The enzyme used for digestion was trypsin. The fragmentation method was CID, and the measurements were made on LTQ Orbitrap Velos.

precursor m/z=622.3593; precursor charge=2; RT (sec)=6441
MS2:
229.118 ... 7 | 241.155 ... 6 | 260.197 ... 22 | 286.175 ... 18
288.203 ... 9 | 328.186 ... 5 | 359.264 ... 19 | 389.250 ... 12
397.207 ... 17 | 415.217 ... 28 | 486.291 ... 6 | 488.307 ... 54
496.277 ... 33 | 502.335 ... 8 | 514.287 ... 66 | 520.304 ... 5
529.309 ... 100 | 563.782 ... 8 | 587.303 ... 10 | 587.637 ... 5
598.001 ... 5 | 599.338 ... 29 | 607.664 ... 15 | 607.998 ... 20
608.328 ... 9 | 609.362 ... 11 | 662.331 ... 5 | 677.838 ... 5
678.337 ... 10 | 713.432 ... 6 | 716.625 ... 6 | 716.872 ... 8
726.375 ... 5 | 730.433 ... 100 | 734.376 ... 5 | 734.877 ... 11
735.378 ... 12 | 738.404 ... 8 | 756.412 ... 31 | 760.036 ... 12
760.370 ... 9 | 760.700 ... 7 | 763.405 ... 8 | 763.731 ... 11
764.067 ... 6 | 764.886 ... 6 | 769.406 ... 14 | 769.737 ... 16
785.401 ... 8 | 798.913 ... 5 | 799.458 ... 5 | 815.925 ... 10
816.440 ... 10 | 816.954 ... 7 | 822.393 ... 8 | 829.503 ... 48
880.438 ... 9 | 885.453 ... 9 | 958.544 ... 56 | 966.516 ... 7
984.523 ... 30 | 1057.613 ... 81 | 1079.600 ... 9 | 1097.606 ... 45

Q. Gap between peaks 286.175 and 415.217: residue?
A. With a residue mass of 129.043, glutamate (E) matches the gap of 129.042.

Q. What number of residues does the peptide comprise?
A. 11 residues in total.

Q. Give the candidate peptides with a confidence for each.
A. SVVEVIEEVLK
Match confidence: 99%

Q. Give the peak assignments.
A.
229.12,int. VE
260.20,y2
286.18,b3
328.19,int. VVE
359.26,y3
397.21,b4-H2O
415.22,b4
486.29,a5
488.31,y4
496.28,b5-H2O
514.29,b5
520.30,y9-H2O 2+
529.31,y9 2+
599.34,y5-H2O
609.36,b6-H2O
730.43,y6
738.40,b7-H2O
756.41,b7
829.50,y7
885.45,b8
958.54,y8
966.52,b9-H2O
984.52,b9
1057.61,y9
1079.60,b10-H2O
1097.61,b10

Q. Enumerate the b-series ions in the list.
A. b3, b4, b5, b7, b8, b9 and b10.

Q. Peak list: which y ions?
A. y2, y3, y4, y6, y7, y8 and y9.